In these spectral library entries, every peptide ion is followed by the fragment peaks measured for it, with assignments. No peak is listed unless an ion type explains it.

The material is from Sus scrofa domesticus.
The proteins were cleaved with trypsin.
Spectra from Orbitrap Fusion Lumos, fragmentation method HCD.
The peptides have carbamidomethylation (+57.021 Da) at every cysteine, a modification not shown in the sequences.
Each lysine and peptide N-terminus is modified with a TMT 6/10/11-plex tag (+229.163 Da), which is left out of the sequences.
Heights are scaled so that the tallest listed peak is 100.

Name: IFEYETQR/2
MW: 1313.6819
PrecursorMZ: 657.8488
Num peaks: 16
136.076 13 imm. Y
158.092 6 y1-NH3+
175.119 27 y1+
230.170 100 tag ion
286.151 7 y2-NH3+
315.259 15 a1+
343.254 16 b1+
404.225 11 y3+
490.322 11 b2+
591.370 7 a3+
619.365 32 b3+
696.330 12 y5+
754.433 6 a4+
782.428 14 b4+
911.470 14 b5+
972.440 17 y7+
Assignment confidence: 99%

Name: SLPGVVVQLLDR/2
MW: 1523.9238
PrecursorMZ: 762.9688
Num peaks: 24
155.081 10 internal-PG
158.092 9 y1-NH3+
175.119 54 y1+
228.134 8 internal-VQ
230.170 100 tag ion
254.150 21 internal-PGV
273.119 9 y2-NH3+
289.207 21 a1+
317.202 76 b1+
353.218 23 internal-PGVV
402.291 25 a2+
430.286 33 b2+
452.286 11 internal-PGVVV
580.345 9 internal-PGVVVQ
584.360 18 b4+
655.434 13 a5+
683.428 39 b5+
743.438 7 y6+
782.496 36 b6+
842.508 9 y7+
881.563 12 b7+
998.595 8 y9+
1095.649 56 y10+
1208.732 7 y11+
Assignment confidence: 99%